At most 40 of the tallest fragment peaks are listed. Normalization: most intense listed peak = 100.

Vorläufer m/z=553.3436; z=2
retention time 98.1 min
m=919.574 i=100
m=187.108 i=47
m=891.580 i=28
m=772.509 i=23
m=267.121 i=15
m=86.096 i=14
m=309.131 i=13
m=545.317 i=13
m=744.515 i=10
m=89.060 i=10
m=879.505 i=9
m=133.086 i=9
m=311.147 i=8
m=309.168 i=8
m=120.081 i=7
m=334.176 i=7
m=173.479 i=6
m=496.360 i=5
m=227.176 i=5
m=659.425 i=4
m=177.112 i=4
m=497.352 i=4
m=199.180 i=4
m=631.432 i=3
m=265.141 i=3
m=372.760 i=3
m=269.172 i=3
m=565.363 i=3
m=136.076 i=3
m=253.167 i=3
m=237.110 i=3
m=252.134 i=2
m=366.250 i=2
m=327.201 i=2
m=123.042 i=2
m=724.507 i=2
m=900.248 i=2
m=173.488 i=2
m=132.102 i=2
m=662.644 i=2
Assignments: y2 +PA = 187.11; y3 +F = 334.18; y7 = 879.51; b2 +LL = 227.18; b4 +LR = 496.36; b5 +Y = 659.43; b6 +L = 772.51; b7 +F = 919.57; a2 = 199.18; a5 = 631.43; a6 = 744.52; a7 = 891.58; Imm-L/I = 86.10; Imm-F = 120.08; Imm-Y = 136.08
Candidates, best first:
  LLLRYLFPA (firm)
Elemental formula: C56H88N12O11
Explained intensity: 68%
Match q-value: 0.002
Species: Homo sapiens

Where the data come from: Sample origin: Homo sapiens. Experimental condition: run type: fraction series; strain: SK-N-MC expressing HLA-A*02:01; material: cells; health: Ewing sarcoma; treatment: untreated; extract: HLA class I peptides (bb7.2 immunoprecipitation); fraction: 8. Protease digestion: not performed. Tandem mass spectra were obtained on Orbitrap Fusion.